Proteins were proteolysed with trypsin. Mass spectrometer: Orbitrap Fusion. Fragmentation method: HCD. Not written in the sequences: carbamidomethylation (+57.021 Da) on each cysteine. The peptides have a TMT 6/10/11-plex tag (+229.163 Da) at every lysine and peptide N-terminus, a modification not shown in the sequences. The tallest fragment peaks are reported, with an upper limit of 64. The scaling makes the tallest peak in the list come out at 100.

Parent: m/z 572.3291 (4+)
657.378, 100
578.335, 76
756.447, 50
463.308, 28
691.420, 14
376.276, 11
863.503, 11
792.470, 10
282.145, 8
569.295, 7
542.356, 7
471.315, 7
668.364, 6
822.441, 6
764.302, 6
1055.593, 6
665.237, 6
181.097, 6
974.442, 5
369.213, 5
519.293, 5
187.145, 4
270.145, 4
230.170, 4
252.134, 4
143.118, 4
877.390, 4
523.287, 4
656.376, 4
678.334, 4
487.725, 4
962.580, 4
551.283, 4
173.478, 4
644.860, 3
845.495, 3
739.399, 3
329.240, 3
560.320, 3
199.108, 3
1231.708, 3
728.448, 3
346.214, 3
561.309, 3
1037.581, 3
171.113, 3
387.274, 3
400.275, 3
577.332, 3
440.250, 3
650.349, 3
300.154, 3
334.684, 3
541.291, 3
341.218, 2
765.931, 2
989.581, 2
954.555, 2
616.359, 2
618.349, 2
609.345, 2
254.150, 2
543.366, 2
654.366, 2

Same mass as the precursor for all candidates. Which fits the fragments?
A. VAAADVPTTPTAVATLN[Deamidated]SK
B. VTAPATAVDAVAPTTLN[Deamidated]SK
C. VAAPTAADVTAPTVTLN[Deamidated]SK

A: VAAADVPTTPTAVATLN[Deamidated]SK. The counts of b and y ions that match are 19 for A, 10 for B and 9 for C.

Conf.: 0.99
Identified fragments: 143.118 [int AV-CO] | 171.113 [int AV] | 181.097 [int PT-H2O] | 199.108 [int PT] | 230.170 [whole tag] | 252.134 [int PTA-H2O] | 270.145 [int PTA] | 282.145 [int PTT-H2O] | 300.154 [int PTT] | 329.240 [b1] | 346.214 [y4^2] | 369.213 [int PTAV] | 376.276 [y1] | 400.275 [b2] | 440.250 [int PTAVA] | 463.308 [y2] | 471.315 [b3] | 542.356 [b4] | 560.320 [y3-H2O] | 561.309 [y3-NH3] | 569.295 [int PTTPTA] | 578.335 [y3] | 616.359 [y10^2] | 657.378 [b5] | 691.420 [y4] | 728.448 [a6] | 756.447 [b6] | 765.931 [y13^2] | 792.470 [y5] | 845.495 [y6-H2O] | 863.503 [y6] | 954.555 [b8] | 962.580 [y7] | 1037.581 [b9-H2O] | 1055.593 [b9] | 1231.708 [y10]